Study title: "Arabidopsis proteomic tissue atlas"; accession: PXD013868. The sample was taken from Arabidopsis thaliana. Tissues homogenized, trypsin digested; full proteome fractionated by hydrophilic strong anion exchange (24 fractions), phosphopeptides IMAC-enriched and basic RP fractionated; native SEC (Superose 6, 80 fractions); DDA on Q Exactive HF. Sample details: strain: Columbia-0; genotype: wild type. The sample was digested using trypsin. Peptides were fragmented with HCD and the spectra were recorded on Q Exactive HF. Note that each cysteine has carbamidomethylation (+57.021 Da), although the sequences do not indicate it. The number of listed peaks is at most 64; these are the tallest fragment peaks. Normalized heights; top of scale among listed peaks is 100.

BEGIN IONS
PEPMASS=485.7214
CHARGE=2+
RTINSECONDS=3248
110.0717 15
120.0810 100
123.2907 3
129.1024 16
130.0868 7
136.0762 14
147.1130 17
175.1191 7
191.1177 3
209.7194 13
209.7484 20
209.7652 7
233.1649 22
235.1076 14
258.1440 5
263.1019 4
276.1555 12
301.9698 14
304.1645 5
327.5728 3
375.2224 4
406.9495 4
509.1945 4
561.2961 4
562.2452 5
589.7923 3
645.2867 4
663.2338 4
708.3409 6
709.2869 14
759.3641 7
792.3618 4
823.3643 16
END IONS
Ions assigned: y1 147.1130; y2 276.1555; y3 375.2224; y4 561.2961; y5 708.3409; y6 823.3643; b2 263.1019; y1-H2O 129.1024; y1-NH3 130.0868; y2-H2O 258.1440; y6-CH4SO 759.3641; a2 235.1076; imm F 120.0810
Assignment: FDM(ox)WVEK
Posterior probability: 99%
Mods: oxidation on M3
Monoisotopic mass: 969.4266 Da
Mass error: +1.7 ppm
Bonds covered: 6 of 6
Protein match: Acid phosphatase-like protein (F13M23.290, Q9SW12)
Observed mass: 969.428 Da